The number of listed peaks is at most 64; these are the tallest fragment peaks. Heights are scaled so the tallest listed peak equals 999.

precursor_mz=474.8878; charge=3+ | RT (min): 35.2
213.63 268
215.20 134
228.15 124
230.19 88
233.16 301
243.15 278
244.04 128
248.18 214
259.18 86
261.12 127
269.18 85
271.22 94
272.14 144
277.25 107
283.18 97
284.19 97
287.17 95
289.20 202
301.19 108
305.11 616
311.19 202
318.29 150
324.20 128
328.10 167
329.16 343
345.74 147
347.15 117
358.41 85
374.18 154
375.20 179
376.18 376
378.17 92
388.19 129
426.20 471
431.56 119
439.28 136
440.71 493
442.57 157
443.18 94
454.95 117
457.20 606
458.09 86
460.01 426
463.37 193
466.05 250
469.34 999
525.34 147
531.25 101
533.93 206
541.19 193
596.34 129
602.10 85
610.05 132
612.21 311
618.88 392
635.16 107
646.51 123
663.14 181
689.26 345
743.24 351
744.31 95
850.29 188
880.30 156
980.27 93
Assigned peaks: y3++ (213.63), y2 (289.20), a3 (329.16), y3 (426.20), y7++ (440.71), y8++ (533.93), y4 (541.19), y5 (612.21), y10++ (618.88), y6 (743.24), y6 iso1 (744.31), y7 (880.30)
Proposed peptide: WGIWHMADHNR
Match confidence: 99%
Runners-up: none
Monoisotopic mass: 1421.6411 Da | Explained intensity: 26% | Cleavages seen: 8 of 10 | From protein: Uncharacterized protein YkkA (ykkA, P49854) | Precursor neutral mass: 1421.642 Da | Residues the ladder does not order: G2-I3, N10-R11

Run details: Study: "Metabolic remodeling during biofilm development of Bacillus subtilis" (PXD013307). Sample: Bacillus subtilis subsp. subtilis NCIB 3610 = ATCC 6051 = DSM 10. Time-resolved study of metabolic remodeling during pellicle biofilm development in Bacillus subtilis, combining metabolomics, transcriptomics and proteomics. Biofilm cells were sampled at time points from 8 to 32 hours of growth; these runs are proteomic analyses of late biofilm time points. Conditions of this sample: strain: NCIB 3610; material: pellicle biofilm cells; time: 32 h. The protease used was trypsin. Fragmentation mode: HCD. MS2 resolution: low (0.5 m/z tolerance).